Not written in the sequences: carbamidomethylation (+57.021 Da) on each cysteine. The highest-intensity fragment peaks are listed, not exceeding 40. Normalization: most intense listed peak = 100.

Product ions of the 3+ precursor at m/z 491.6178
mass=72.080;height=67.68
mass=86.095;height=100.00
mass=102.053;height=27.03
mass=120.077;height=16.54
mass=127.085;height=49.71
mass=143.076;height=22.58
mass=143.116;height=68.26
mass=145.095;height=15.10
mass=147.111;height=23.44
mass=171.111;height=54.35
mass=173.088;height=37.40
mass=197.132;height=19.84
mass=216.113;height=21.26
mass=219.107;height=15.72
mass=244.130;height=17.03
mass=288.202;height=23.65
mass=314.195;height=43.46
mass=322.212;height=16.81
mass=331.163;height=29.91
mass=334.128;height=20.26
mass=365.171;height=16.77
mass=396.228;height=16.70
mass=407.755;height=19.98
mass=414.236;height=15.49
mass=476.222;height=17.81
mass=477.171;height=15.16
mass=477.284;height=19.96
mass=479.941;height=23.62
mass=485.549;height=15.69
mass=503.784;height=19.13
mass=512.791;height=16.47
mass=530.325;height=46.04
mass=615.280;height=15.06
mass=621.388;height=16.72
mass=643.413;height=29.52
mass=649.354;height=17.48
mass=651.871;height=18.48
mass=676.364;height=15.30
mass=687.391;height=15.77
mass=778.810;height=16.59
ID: VAATASTGK(carb)LELLR
Conf.: 0.85
Alternative assignments: none close
Modifications: carbamylation on K9
Elemental formula: C63H113N19O21
Backbone bonds with an ion: 7 of 13
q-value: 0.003
Order not fixed by the main ion series: A3-A5, S6-G8, E11-L12, L13-R14
Peaks accounted for:
  288.20 y2
  530.33 y4
  643.41 y5
  322.21 y5++
  407.76 y6++
  651.87 y12++
  687.39 y13++
  171.11 b2
  414.24 b5
  396.23 b5-H2O
  143.12 a2
  244.13 internal AAT
  331.16 internal ATAS
  72.08 Imm-V
  86.10 Imm-L/I

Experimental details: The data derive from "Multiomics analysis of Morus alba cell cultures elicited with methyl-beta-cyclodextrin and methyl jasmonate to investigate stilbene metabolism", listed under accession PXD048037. Organism of origin: Morus alba. The sample: material: suspension culture cells; extract: total protein, phenol extraction, tryptic digest. The sample was digested using trypsin. The spectra come from 6550 iFunnel Q-TOF LC/MS, and fragmentation was by CID.